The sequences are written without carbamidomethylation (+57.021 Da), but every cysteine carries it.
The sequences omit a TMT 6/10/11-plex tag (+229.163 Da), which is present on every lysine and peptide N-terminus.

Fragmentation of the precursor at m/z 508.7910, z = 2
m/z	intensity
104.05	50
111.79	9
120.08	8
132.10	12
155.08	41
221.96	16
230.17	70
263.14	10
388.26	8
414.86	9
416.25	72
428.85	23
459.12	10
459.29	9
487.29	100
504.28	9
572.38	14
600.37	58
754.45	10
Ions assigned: y1 = 132.10 | y2 = 263.14 | b1 = 416.25 | b2 = 487.29 | b3 = 600.37 | b5 = 754.45 | a1 = 388.26 | a2 = 459.29 | a3 = 572.38 | internal PG = 155.08 | Imm-M = 104.05 | cleaved tag = 230.17
Possible peptides:
  WAIPGML - 98%
PTMs: only the fixed ones
Molecular formula: C46[13C]4H78N9[15N]O10S
Bonds covered: 5 of 6
Protein: Sucrase-isomaltase, intestinal (si, A0AC58HWA7)
Protein positions: 601-607
Organism: Danio rerio
Measured neutral mass: 1015.567 Da
Termini: one end was not made by the enzyme
Order taken from the database: P4-G5

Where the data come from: Sample from Danio rerio. Zebrafish were exposed for 21 days to the aromatase inhibitor fadrozole at 0, 0.1, 1 and 10 µg/L in a fish short-term reproduction assay to link aromatase inhibition with reproductive effects. Liver and gonad proteomes of each sex were quantified by TMT-6plex, with the dose groups and replicates pooled into one multiplexed run per tissue. Sample details: material: liver; time: 21 days exposure. The proteins had been digested by trypsin. The mass spectrometer was Q Exactive.